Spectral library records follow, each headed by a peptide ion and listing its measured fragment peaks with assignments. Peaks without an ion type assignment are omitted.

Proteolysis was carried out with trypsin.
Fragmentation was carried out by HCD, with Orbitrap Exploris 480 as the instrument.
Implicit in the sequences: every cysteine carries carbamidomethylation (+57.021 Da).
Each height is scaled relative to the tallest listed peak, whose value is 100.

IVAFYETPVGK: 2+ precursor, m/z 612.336
120.081 → 34 [F immonium]
129.102 → 86 [y1-H2O]
130.086 → 42 [y1-NH3]
136.075 → 63 [Y immonium]
147.113 → 71 [y1]
185.165 → 100 [a2]
187.108 → 45 [y2-NH3]
213.160 → 58 [b2]
400.259 → 37 [y4]
723.378 → 55 [b6]
793.415 → 39 [y7]
1011.513 → 72 [y9]
P(correct): 0.99

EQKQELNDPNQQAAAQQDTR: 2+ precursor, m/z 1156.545
175.118 → 6 [y1]
258.108 → 5 [b2]
276.166 → 36 [y2]
391.192 → 6 [y3]
496.251 → 6 [b4-H2O]
514.261 → 9 [b4]
519.251 → 9 [y4]
625.294 → 4 [b5-H2O]
643.303 → 9 [b5]
647.309 → 11 [y5]
718.346 → 17 [y6]
738.377 → 5 [b6-H2O]
756.387 → 6 [b6]
789.383 → 17 [y7]
860.420 → 16 [y8]
870.429 → 5 [b7]
967.447 → 15 [b8-H2O]
968.438 → 10 [b8-NH3]
985.456 → 53 [b8]
988.478 → 10 [y9]
1027.996 → 17 [y18(2+)]
1092.025 → 5 [y19(2+)]
1116.536 → 5 [y10]
1147.529 → 62 [precursor-H2O(2+)]
1310.606 → 5 [y12-NH3]
1327.633 → 100 [y12]
1442.662 → 16 [y13]
1556.700 → 16 [y14]
1669.785 → 11 [y15]
1798.833 → 9 [y16]
P(correct): 0.99

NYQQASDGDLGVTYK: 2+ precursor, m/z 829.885
101.071 → 51 [Q immonium]
129.102 → 21 [y1-H2O]
136.076 → 29 [Y immonium]
147.112 → 24 [y1]
250.118 → 73 [a2]
257.124 → 23 [internal QQ]
278.113 → 33 [b2]
310.178 → 16 [y2]
406.171 → 52 [b3]
411.224 → 46 [y3]
534.228 → 15 [b4]
567.312 → 29 [y5]
680.402 → 27 [y6]
682.326 → 37 [y13-H2O(2+)]
852.445 → 41 [y8]
967.473 → 33 [y9]
1054.503 → 97 [y10]
1125.541 → 100 [y11]
1236.575 → 34 [y12-NH3]
1253.600 → 54 [y12]
1364.629 → 18 [y13-NH3]
1381.658 → 18 [y13]
P(correct): 0.99

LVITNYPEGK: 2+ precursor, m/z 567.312
129.102 → 100 [y1-H2O]
130.086 → 9 [y1-NH3]
147.113 → 24 [y1]
185.165 → 62 [a2]
204.134 → 6 [y2]
213.159 → 39 [b2]
430.229 → 36 [y4]
593.294 → 8 [y5]
707.334 → 14 [y6]
808.382 → 36 [y7]
921.466 → 49 [y8]
P(correct): 0.99